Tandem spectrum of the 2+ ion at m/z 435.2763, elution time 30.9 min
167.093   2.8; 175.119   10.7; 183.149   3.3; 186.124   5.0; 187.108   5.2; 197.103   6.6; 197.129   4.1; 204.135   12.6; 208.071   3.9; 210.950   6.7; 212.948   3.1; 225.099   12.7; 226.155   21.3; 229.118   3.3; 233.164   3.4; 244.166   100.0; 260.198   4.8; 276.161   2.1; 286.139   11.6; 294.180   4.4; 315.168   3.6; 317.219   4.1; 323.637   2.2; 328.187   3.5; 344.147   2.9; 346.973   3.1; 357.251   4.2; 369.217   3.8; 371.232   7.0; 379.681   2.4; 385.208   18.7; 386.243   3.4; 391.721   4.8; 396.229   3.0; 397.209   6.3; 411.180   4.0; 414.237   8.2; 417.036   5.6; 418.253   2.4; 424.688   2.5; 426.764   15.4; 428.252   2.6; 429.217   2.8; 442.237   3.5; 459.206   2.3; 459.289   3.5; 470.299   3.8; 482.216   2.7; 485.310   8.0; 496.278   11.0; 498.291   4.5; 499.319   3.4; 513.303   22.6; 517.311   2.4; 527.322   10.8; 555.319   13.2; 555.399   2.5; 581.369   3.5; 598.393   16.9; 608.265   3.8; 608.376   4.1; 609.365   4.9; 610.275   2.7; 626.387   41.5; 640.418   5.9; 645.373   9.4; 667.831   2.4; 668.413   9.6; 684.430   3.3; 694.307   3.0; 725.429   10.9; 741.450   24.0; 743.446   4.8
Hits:
  KGEVVIPK (0.99)
Modifications: none | Molecular formula: C40H72N10O11 | Calculated mass: 868.5382 Da | Error: -0.2 ppm | Explained intensity: 60% | Bonds covered: 6 of 7 | Protein's organism: Aquifex aeolicus | Residues whose order the peaks leave open: P7-K8
Identified fragments:
  244.166 y2 +PK
  357.251 y3 +I
  684.430 y6 +EVV
  741.450 y7 +G
  371.232 y7²⁺
  186.124 b2 +KG
  315.168 b3 +E
  414.237 b4 +V
  513.303 b5 +V
  626.387 b6 +I
  226.155 y2-H2O
  396.229 b4-H2O
  397.209 b4-NH3
  496.278 b5-NH3
  608.376 b6-H2O
  609.365 b6-NH3
  386.243 a4
  485.310 a5
  598.393 a6
  426.764 p-NH3²⁺
  229.118 internal EV
  286.139 internal GEV
  328.187 internal EVV
  385.208 internal GEVV

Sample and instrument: In terms of species, the sample is from Aquifex aeolicus. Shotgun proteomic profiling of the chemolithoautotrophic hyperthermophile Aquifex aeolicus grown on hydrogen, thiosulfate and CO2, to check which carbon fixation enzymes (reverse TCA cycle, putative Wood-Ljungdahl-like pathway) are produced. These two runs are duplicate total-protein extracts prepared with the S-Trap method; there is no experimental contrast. The sample: strain: VF5; material: cells; medium: SME mineral medium with thiosulfate under H2/CO2; time: late exponential phase; extract: total protein extract (5% SDS), S-Trap digestion. Protease used: trypsin. Which instrument and fragmentation? Q Exactive and HCD.